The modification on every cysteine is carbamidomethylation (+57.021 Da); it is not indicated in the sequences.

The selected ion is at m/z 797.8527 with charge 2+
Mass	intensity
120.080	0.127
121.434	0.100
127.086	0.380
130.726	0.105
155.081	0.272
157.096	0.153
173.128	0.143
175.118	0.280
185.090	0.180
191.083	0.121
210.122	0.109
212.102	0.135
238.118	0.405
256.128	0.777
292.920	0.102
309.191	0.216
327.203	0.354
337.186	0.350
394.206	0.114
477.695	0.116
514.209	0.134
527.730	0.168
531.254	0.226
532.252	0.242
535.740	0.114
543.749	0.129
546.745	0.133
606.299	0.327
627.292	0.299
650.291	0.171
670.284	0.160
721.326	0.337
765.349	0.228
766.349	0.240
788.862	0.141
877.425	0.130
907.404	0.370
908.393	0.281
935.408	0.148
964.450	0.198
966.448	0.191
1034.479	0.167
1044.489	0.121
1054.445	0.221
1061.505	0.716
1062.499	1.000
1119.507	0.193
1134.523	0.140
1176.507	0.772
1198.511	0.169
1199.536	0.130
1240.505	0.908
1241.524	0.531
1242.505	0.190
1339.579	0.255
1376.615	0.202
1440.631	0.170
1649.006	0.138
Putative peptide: GPTVGEM[Oxidation]WDCASLR
Confidence: firm, 99%
Modified residues: oxidation on M7 | Chemical formula: C66H103N19O23S2 | Calculated monoisotopic mass: 1593.6916 Da | Precursor mass error: -0.4 ppm | Bond coverage: 8 of 13 | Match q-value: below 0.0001 | Protein: Domain of unknown function DB domain-containing protein (dao-2, Q86LS4) | Location: 63-76 | Species: Caenorhabditis elegans | Neutral mass: 1593.691 Da | Order not shown by the fragments: G1-P2, G5-E6, C10-L13
Ion assignments: 127.086 a2; 155.081 b2; 175.118 y1; 238.118 b3-18; 256.128 b3; 337.186 b4-18; 394.206 b5-18; 527.730 y8(2+); 606.299 y5; 670.284 y11(2+); 721.326 y6; 907.404 y7; 1054.445 y8; 1176.507 y10-64; 1240.505 y10; 1339.579 y11; 1376.615 y12-64; 1440.631 y12

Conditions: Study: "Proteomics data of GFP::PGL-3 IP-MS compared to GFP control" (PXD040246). Sampled organism(s): Caenorhabditis elegans. The sample: material: embryos; treatment: heat stress (26 °C); extract: GFP-Trap immunoprecipitation. Cleaved with trypsin. MS/MS on Orbitrap Exploris 480, fragmentation by HCD.